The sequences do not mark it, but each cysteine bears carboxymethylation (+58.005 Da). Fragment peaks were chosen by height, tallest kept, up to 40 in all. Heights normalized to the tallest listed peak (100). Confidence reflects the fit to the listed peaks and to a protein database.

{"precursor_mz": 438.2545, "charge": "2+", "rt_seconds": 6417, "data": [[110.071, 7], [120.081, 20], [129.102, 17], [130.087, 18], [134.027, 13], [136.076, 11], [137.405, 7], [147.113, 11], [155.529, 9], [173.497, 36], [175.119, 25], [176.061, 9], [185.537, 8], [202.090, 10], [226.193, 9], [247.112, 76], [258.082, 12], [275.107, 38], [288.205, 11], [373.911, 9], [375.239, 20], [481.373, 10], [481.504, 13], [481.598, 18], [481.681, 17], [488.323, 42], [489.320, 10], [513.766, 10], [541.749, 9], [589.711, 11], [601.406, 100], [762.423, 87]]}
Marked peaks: 175.12 (y(1)), 288.21 (y(2)), 375.24 (y(3)), 488.32 (y(4)), 601.41 (y(5)), 762.42 (y(6)), 275.11 (b(2)), 247.11 (a(2))
Putative peptide: ICLLSLR (very strong)
Modified residues: only the fixed ones; Chemical formula: C38H70N10O11S; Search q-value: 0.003; Organism: Homo sapiens; Observed mass: 874.494 Da; Order taken from the database: none

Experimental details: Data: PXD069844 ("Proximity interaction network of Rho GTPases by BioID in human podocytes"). The analysed material came from Homo sapiens. Conditions of this sample: material: immortalized podocytes, streptavidin pulldown; treatment: BioID bait Cdc42; genotype: wild type. Proteins were cut into peptides with trypsin. Acquired on Orbitrap Fusion.